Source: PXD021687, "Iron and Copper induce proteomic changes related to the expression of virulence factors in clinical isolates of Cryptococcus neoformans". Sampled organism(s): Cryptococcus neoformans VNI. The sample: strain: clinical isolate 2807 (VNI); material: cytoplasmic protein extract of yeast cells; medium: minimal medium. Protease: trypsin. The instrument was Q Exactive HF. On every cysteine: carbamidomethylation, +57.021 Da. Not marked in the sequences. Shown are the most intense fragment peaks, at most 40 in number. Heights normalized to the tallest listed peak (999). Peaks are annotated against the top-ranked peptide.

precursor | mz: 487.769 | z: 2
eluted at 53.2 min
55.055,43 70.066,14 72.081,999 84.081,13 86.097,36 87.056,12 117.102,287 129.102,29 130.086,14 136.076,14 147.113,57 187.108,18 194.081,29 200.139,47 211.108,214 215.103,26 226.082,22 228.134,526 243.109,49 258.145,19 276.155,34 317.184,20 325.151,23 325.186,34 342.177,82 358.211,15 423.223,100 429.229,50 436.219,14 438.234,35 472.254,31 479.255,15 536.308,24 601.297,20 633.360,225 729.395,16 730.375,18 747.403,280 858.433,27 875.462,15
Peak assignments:
70.066: immonium P
72.081: immonium V
84.081: immonium K-NH3
86.097: immonium L/I
87.056: immonium N
129.102: y1-H2O
130.086: y1-NH3
147.113: y1
200.139: a2
211.108: b2-NH3
228.134: b2
243.109: int. QN
258.145: y2-H2O
276.155: y2
317.184: y5^2
325.151: b3-NH3
325.186: int. NPL
342.177: b3
358.211: int. PLF
423.223: y3
429.229: y7-H2O^2
438.234: y7^2
472.254: int. NPLF
479.255: parent-NH3^2
536.308: y4
633.360: y5
729.395: y6-H2O
730.375: y6-NH3
747.403: y6
858.433: y7-NH3
875.462: y7
What it could be:
1. VQNPLFEK, 99%
Modified residues: none
Monoisotopic mass: 973.5233 Da
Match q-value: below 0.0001
Protein match: 60S ribosomal protein L8 (CNAG_05555, J9VX05)
Organism: Cryptococcus neoformans
Order not shown by the fragments: none